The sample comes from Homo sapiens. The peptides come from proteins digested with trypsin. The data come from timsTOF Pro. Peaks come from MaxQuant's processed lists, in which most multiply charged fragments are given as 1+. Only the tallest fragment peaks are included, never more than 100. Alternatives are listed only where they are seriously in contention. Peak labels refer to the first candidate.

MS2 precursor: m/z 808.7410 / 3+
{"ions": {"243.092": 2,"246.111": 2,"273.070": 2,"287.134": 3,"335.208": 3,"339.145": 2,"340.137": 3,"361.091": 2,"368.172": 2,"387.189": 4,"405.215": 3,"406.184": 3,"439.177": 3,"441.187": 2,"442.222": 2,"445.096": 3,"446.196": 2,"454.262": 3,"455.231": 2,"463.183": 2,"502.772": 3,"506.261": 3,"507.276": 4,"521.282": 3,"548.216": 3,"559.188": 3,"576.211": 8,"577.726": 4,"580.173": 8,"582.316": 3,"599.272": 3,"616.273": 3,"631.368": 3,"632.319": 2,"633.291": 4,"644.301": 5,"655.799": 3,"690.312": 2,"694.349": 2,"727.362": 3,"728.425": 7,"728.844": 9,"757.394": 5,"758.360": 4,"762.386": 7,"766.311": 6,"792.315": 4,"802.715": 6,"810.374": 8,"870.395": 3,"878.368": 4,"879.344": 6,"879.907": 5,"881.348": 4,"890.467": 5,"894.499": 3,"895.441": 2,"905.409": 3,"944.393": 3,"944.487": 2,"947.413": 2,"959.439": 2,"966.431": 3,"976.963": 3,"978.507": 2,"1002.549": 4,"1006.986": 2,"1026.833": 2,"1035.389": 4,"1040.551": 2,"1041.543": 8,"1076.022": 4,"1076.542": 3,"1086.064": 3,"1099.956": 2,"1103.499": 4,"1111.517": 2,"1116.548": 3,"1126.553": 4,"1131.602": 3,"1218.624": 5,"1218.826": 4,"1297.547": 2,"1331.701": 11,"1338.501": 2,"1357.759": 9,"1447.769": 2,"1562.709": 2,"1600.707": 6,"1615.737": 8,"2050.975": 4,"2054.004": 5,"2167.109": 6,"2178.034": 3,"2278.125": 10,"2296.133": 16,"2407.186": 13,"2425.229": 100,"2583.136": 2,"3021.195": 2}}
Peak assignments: y5 at 632.32, y8 at 1002.55, y9 at 1131.60, y10 at 1218.62, y11 at 1331.70, y15++ at 895.44, y16++ at 976.96, y17 at 2054.00, y18 at 2167.11, y19 at 2296.13, b8 at 978.51, b17 at 2050.98, b19 at 2278.13, b4-H2O at 454.26
Peptide candidates:
#1 KELTYQNTDLSEIKEEEQVK: 0.99
PTMs: none | Formula: C104H170N26O40 | Monoisotopic mass: 2423.2068 Da | Mass error: -2.3 ppm | Taxon: Homo sapiens | Neutral mass: 2423.201 Da